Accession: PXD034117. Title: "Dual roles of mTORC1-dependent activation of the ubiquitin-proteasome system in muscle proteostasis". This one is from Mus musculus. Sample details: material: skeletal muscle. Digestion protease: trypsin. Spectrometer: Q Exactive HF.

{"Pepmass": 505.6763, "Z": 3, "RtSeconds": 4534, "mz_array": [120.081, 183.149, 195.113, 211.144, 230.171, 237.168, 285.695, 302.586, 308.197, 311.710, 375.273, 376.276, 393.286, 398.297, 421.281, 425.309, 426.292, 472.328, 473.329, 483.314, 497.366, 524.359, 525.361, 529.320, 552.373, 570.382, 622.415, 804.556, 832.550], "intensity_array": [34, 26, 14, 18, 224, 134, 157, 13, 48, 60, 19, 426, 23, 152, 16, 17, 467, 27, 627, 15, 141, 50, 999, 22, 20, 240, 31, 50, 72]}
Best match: (+229.16)-PVVPPLIPPK(+229.16) [confident]
Chemical formula: C69[13C]8H129N13[15N]2O15 | Monoisotopic mass: 1514.0002 Da | Matched intensity: 93% | Cleavages seen: 7 of 9 | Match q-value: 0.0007 | Organism: Mus musculus
Labelled peaks:
int PL-CO	183.149
int PP	195.113
int PL	211.144
intact tag	230.171
y2++	237.168
y3++	285.695
int PPL	308.197
y1	376.276
a2	398.297
int PPLI	421.281
b2	426.292
y2	473.329
a3	497.366
b3	525.361
y3-H2O	552.373
y3	570.382
b4	622.415
a6	804.556
b6	832.550